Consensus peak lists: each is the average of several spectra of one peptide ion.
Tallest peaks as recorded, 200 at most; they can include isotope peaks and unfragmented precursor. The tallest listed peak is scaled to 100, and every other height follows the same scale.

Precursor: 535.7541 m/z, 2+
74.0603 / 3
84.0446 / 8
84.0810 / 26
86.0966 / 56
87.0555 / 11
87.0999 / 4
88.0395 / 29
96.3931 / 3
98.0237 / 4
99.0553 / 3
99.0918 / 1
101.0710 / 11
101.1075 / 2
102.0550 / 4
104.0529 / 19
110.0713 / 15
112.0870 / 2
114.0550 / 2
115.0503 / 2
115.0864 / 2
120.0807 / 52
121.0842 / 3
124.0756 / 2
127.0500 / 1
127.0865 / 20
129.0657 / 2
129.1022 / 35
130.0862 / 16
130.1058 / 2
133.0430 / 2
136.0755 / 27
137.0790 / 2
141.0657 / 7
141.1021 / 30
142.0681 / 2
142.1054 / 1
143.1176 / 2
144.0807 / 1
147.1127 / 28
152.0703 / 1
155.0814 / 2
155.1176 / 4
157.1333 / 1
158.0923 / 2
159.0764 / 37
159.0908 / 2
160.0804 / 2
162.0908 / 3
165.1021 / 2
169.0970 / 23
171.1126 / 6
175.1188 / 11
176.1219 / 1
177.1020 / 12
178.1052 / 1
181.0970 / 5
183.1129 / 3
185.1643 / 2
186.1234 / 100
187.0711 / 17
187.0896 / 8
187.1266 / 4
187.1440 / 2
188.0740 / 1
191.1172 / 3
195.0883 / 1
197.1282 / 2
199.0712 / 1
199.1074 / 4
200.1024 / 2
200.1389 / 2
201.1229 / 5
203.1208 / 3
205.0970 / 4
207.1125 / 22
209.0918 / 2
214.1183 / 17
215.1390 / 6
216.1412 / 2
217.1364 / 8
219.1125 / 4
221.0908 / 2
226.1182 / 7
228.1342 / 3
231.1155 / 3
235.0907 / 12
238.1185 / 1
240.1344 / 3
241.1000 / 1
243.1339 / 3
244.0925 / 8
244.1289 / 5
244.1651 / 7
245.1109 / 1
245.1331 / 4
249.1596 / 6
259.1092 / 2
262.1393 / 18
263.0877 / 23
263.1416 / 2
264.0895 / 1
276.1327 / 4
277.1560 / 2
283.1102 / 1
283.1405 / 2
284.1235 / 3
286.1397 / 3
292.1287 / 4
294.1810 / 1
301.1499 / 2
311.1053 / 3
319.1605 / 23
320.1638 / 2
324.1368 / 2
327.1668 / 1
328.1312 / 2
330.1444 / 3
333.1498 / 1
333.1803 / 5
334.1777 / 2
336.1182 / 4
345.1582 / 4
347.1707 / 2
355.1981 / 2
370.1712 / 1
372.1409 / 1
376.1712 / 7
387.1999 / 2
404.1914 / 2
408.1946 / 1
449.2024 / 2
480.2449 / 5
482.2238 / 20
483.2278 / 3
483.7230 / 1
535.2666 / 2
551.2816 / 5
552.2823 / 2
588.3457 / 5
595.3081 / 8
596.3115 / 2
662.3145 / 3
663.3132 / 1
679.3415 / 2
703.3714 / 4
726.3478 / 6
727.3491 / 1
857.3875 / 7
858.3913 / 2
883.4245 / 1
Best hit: NVMMLYGDK
Reliability: 99%
Explained intensity: 47%
Stretches of unproven order: N1-V2
Annotated peaks: 147.1127 y1; 262.1393 y2; 319.1605 y3; 482.2238 y4; 595.3081 y5; 726.3478 y6; 857.3875 y7; 214.1183 b2; 345.1582 b3; 129.1022 y1-H2O; 130.0862 y1-NH3; 244.1289 y2-H2O; 245.1109 y2-NH3; 301.1499 y3-H2O; 328.1312 b3-NH3; 87.0555 a1; 186.1234 a2; 334.1777 int. LYG; 336.1182 int. YGD; 376.1712 int. MML; 408.1946 int. MLY; 449.2024 int. LYGD; 84.0810 imm(K-NH3); 86.0966 imm(L/I); 88.0395 imm(D); 101.1075 imm(K); 104.0529 imm(M); 136.0755 imm(Y); 87.0999 imm(L/I)+i; 130.1058 y1-H2O+i; 137.0790 imm(Y)+i; 187.1266 a2+i; 263.1416 y2+i; 320.1638 y3+i; 483.2278 y4+i; 596.3115 y5+i; 727.3491 y6+i; 858.3913 y7+i

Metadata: Sample organism: Escherichia coli. Fragmented using HCD.